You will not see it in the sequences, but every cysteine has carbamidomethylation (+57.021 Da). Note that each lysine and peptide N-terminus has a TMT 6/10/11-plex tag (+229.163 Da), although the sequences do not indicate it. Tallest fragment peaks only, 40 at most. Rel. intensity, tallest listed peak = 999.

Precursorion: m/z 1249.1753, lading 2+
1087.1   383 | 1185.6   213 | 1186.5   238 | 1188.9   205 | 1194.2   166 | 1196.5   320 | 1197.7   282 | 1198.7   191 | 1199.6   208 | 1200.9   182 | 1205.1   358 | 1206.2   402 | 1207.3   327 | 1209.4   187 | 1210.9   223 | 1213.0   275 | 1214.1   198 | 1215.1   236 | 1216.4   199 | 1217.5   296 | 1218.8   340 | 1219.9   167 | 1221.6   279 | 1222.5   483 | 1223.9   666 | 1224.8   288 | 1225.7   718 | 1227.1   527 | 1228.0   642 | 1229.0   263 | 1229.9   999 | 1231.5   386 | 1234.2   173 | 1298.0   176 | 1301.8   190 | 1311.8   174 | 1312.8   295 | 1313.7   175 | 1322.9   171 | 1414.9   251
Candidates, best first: no peptide assigned

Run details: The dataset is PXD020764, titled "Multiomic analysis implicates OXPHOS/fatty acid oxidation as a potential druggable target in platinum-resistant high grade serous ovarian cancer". Organism: Homo sapiens. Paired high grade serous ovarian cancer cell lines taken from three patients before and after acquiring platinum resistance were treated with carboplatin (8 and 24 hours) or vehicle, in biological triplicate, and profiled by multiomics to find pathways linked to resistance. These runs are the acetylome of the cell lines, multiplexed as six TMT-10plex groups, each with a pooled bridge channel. The sample: material: cells; health: high grade serous ovarian cancer; extract: acetyl-lysine peptide enrichment (acetylome); multiplexed conditions: cell line pairs (platinum-sensitive and resistant), carboplatin 8 h, 24 h or vehicle, plus bridge channel. Digest: trypsin. Spectra from Orbitrap Fusion, fragmentation method CID. Fragments were measured at unit resolution, so match them within 0.5 m/z.